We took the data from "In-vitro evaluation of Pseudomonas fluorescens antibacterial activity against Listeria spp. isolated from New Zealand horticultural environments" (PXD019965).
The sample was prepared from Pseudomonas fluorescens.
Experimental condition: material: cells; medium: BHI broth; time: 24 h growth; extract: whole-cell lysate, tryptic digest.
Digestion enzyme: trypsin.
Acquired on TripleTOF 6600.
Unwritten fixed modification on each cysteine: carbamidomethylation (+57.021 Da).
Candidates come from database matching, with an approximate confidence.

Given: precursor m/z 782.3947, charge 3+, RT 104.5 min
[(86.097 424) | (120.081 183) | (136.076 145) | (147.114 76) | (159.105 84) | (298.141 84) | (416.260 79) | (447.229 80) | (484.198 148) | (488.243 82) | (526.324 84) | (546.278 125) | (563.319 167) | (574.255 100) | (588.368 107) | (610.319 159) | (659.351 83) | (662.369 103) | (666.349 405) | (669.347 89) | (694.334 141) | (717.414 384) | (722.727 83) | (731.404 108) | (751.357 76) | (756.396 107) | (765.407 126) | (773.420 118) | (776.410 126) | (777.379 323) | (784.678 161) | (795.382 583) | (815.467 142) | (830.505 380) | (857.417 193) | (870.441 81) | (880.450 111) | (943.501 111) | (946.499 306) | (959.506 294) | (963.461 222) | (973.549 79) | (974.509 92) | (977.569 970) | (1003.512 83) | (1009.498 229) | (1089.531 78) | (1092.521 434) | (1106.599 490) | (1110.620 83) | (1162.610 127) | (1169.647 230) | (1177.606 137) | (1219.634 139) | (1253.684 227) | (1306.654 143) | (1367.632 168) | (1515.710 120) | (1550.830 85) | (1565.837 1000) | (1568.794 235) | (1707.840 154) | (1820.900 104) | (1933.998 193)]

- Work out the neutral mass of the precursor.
  First m/z − 1.00728, then × 3: 2344.162 Da.

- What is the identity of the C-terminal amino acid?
  Lysine [K].

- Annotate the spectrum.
  147.114 = y1 +K, 588.368 = y5, 717.414 = y6 +E, 830.505 = y7 +I, 977.569 = y8 +F, 1106.599 = y9 +E, 1253.684 = y10 +F, 1550.830 = y13 +PAE, 484.198 = b4, 694.334 = b6 +PL, 795.382 = b7 +T, 963.461 = b9 +PA, 1092.521 = b10 +E, 1515.710 = b13 +FEF, 777.379 = b7-H2O, 776.410 = precursor-H2O³⁺, 298.141 = int PAE, 574.255 = int PAEFE, 86.097 = imm L/I, 120.081 = imm F

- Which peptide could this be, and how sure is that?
  M(+15.99)HAQPLTPAEFEFIENTLLK
Match confidence: 0.98

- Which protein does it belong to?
  Uncharacterized protein (PS683_01567, A0A5E6PQB1), residues 1 to 20.

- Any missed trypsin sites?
  Count: 0.

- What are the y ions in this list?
  y1, y5, y6, y7, y8, y9, y10 and y13.